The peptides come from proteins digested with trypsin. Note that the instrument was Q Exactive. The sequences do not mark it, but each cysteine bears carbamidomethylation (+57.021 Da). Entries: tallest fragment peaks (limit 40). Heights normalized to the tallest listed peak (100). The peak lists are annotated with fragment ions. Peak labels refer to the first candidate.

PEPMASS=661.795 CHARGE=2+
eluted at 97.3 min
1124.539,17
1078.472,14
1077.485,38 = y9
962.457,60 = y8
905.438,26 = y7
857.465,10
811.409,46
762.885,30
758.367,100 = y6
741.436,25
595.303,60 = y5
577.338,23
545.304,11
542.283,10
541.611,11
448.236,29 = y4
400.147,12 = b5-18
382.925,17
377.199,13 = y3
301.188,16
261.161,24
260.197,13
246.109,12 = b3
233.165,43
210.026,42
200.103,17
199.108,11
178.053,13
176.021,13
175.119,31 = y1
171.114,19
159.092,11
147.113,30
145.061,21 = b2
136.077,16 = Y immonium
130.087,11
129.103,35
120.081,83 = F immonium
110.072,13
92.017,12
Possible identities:
1) SGTDGFYFAAMR (99%)
Mods: none
Calculated monoisotopic mass: 1321.5761 Da
Matched intensity: 48%
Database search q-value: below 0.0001
Observed mass: 1321.575 Da
Order not fixed by the main ion series: S1-G2, A10-M11